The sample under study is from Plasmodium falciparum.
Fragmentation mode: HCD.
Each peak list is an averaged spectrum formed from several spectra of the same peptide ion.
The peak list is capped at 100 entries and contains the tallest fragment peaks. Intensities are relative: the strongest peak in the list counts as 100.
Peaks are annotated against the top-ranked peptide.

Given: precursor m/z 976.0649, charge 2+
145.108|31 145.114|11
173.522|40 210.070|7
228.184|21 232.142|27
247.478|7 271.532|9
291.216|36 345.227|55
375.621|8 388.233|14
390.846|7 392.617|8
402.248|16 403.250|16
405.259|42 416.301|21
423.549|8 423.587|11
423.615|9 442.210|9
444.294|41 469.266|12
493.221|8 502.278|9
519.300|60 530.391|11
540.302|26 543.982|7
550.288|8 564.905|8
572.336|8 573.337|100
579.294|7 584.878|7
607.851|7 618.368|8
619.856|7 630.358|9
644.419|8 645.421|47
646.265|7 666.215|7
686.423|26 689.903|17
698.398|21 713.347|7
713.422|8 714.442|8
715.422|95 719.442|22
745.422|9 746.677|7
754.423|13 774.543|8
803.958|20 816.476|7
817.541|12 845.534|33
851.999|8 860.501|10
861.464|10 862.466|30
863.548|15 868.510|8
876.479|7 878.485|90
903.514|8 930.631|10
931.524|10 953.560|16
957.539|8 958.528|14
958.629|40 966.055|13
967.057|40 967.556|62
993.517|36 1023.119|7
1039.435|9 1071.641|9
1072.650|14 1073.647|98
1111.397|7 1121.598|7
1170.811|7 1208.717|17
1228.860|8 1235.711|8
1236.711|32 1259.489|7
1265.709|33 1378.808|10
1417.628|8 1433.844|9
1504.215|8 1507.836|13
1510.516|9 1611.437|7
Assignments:
| m/z | ion |
|---|---|
| 291.216 | y1 |
| 405.259 | y2 |
| 519.300 | y3 |
| 618.368 | y4 |
| 715.422 | y5 |
| 878.485 | y6 |
| 993.517 | y7 |
| 1265.709 | y8 |
| 1378.808 | y9 |
| 689.903 | y9++ |
| 1507.836 | y10 |
| 754.423 | y10++ |
| 803.958 | y11++ |
| 860.501 | y12++ |
| 232.142 | b1 |
| 345.227 | b2 |
| 444.294 | b3 |
| 573.337 | b4 |
| 686.423 | b5 |
| 958.629 | b6 |
| 1073.647 | b7 |
| 1236.711 | b8 |
| 388.233 | y2-NH3 |
| 502.278 | y3-NH3 |
| 698.398 | y5-NH3 |
| 861.464 | y6-NH3 |
| 745.422 | y10-H2O++ |
| 416.301 | a3 |
| 930.631 | a6 |
| 1208.717 | a8 |
| 967.057 | prec-H2O++ |
| 967.556 | prec-NH3++ |
| 630.358 | int EIK[+144.1021]D |
| 145.108 | intact tag |
Candidate: [+144.1021]-SLVEIK[+144.1021]DYPVNNK[+144.1021] (confidence 99%)
Modifications: an iTRAQ 4-plex tag on the N-terminus, an iTRAQ 4-plex tag on K6 and an iTRAQ 4-plex tag on K13
Chemical formula: C80[13C]9H147N20[15N]3O25
Theoretical neutral mass: 1950.1151 Da
Intensity explained: 61%
Protein's organism: Plasmodium falciparum
Order not fixed by the main ion series: none